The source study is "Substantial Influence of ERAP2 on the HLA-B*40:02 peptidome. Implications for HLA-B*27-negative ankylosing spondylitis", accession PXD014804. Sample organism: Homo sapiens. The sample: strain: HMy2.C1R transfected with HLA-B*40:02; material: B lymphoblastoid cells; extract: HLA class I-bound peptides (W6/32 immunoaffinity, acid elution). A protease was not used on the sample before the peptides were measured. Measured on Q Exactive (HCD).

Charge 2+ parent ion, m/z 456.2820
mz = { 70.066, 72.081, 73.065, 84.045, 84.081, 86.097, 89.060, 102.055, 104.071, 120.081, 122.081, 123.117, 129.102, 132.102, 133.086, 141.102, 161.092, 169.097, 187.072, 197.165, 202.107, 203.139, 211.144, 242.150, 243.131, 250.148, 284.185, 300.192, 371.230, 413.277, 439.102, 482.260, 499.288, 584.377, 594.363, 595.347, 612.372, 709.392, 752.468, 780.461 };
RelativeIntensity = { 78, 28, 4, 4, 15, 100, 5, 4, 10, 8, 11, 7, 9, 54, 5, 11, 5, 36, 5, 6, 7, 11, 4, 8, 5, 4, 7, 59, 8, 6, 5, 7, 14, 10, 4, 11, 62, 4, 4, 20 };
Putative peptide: KELQIPAL
Match confidence: almost certain
Modifications: none; Precursor mass error: +0.7 ppm; Backbone bonds with an ion: 5 of 7; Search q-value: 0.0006; Species: Homo sapiens; Observed mass: 910.549 Da
Ion assignments:
y1 +L	132.102
y2 +A	203.139
y3 +P	300.192
y4 +I	413.277
b3 +KEL	371.230
b4 +Q	499.288
b4²⁺	250.148
b5 +I	612.372
b7 +PA	780.461
b4-NH3	482.260
b5-H2O	594.363
b5-NH3	595.347
a5	584.377
a7	752.468
int PA-CO	141.102
int PA	169.097
int IP	211.144
int LQ	242.150
imm. P	70.066
imm. E-H2O	84.045
imm. K-NH3	84.081
imm. L/I	86.097
imm. E	102.055